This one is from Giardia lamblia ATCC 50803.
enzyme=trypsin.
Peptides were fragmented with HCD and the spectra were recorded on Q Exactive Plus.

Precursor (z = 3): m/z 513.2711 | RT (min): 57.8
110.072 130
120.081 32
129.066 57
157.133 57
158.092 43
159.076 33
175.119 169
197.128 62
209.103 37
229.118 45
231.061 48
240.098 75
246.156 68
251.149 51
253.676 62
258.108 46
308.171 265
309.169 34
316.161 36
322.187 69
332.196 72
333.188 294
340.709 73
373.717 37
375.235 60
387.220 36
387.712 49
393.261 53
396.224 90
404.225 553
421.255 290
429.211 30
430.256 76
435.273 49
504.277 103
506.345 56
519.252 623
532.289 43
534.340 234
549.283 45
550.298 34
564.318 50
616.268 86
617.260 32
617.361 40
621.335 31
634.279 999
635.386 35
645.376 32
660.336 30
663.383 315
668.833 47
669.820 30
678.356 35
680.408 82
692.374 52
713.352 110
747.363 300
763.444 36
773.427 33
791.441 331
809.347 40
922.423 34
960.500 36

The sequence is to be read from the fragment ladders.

In neutral form, the 3+ precursor at m/z 513.2711 has a mass of 1536.791 Da.

y ions: C-terminus first, starting mass water plus a proton (19.018):
y1 175.119: +156.101 = R
y2 246.156: +71.037 = A
y3 333.188: +87.032 = S
y4 404.225: +71.037 = A
y5 519.252: +115.027 = D
y6 634.279: +115.027 = D
y7 747.363: +113.084 = L/I
Delta (MH+ - last y): 790.44 = residues not identified by this step

Reading the b ions from the N-terminus, with a proton (1.007) as the start:
b ion 308.171: +307.164 = residues not identified by this step
b ion 421.255: +113.084 = L/I
b ion 534.340: +113.085 = L/I
b ion 663.383: +129.043 = E
b ion 791.441: +128.058 = Q

Partial sequence: <307.164>LLEQLDDASAR. Each L may be isoleucine.

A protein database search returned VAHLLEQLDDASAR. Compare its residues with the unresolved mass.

- VAH: calculated 307.164, observed 307.164
Calculated mass 1536.790 Da; observed 1536.791 Da.

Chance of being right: 99%
Annotation:
110.07	Imm-H
158.09	y1-NH3+
159.08	int(AS)
175.12	y1+
209.10	int(AH)
229.12	int(LD)
231.06	int(DD)
240.10	int(EQ-H2O)
246.16	y2+
251.15	int(HL)
258.11	int(EQ)
308.17	b3+
316.16	y3-NH3+
322.19	int(AHL)
332.20	b6++
333.19	y3+
387.22	b7-H2O++
387.71	b7-NH3++
393.26	a4+
396.22	b7++
404.23	y4+
421.26	b4+
429.21	y8-H2O++
435.27	int(AHLL)
506.35	a5+
519.25	y5+
534.34	b5+
616.27	y6-H2O+
634.28	y6+
635.39	a6+
645.38	b6-H2O+
663.38	b6+
747.36	y7+
763.44	a7+
773.43	b7-H2O+
791.44	b7+
Further peaks fit a co-eluting peptide: IAQEHDDLLESIR, charge 3, m/z 513.60; its peaks: y3+ 375.24, y4+ 504.28, y5+ 617.36, b7+ 809.35, b8+ 922.42, y8+ 960.50